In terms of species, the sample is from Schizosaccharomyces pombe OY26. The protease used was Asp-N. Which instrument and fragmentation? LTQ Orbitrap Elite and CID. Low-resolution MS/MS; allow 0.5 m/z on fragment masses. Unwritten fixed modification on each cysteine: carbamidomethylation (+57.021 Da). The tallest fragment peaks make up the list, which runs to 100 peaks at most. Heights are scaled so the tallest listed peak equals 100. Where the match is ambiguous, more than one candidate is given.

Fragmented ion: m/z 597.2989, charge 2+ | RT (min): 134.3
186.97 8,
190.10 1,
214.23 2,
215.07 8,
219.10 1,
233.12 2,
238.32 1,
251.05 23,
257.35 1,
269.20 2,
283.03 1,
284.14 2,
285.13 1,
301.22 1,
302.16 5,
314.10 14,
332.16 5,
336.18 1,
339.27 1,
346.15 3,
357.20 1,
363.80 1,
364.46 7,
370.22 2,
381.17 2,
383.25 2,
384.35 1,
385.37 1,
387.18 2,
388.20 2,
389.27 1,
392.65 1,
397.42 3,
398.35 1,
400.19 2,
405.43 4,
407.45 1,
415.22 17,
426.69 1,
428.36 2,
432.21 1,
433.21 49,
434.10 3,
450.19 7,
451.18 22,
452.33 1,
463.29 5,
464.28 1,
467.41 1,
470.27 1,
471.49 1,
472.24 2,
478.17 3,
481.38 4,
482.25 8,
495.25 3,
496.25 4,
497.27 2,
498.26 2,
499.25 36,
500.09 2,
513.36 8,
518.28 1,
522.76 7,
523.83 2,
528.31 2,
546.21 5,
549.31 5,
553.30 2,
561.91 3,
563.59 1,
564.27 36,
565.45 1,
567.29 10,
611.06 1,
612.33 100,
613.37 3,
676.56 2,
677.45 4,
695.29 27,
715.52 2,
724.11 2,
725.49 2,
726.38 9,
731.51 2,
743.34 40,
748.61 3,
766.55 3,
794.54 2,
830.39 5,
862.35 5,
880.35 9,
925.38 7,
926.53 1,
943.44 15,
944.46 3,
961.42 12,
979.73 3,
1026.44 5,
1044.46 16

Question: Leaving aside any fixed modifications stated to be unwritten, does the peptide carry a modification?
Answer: No modifications to list.

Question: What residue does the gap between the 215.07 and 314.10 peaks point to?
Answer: The match is valine (V): gap 99.03, residue mass 99.07.

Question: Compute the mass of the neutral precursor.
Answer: 1192.583 Da, where the mass equals 2 times (m/z − 1.00728).

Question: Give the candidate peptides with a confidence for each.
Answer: DVVNAIMSLTM
Reliability: firm, 99%

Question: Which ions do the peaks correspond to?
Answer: 251.05 = y2; 451.18 = y4; 695.29 = y6; 880.35 = y8; 215.07 = b2; 314.10 = b3; 499.25 = b5; 612.33 = b6; 743.34 = b7; 830.39 = b8; 943.44 = b9; 1044.46 = b10; 346.15 = y3-H2O; 433.21 = y4-H2O; 862.35 = y8-H2O; 961.42 = y9-H2O; 482.25 = b5-NH3; 726.38 = b7-NH3; 925.38 = b9-H2O; 1026.44 = b10-H2O; 186.97 = a2; 434.10 = y4-H2O isotope; 452.33 = y4 isotope; 500.09 = b5 isotope; 613.37 = b6 isotope; 926.53 = b9-H2O isotope; 944.46 = b9 isotope

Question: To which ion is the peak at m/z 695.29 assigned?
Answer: The ion at m/z 695.29 is y6, corresponding to the last 6 residues (IMSLTM), charge 1+.

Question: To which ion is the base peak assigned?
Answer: m/z: 612.33 | Ion: b6 | Description: the first 6 residues (DVVNAI), charge 1+